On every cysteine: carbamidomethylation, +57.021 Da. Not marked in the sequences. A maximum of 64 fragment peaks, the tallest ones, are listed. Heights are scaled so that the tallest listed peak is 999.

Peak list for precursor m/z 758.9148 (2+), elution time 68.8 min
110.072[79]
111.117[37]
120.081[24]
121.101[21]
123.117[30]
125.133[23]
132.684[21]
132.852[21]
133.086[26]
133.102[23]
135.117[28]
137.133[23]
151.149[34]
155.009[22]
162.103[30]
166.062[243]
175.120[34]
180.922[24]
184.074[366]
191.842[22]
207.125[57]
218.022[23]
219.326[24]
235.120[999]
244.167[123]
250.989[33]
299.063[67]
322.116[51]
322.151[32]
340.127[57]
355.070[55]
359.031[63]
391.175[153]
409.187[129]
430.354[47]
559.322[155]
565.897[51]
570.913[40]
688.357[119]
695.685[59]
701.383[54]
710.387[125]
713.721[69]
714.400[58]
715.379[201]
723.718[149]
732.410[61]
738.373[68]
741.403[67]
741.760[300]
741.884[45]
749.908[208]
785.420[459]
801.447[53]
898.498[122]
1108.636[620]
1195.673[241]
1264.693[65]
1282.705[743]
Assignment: PHSSPLLPEPLSSR 99%
Precursor error: +6.9 ppm
Explained intensity: 63%
Bonds covered: 9 of 13
Organism: Homo sapiens
Precursor neutral mass: 1515.815 Da
Peak identities:
110.072: H immonium
175.120: y1
207.125: a2
235.120: b2
322.151: b3
391.175: b4-H2O
409.187: b4
559.322: y5
688.357: y6
701.383: y13-H2O++
710.387: y13++
714.400: b7-H2O
732.410: b7
749.908: p-H2O++
785.420: y7
898.498: y8
1108.636: y10
1195.673: y11
1264.693: y12-H2O
1282.705: y12

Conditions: This one is from Homo sapiens. MS/MS fragmentation: HCD.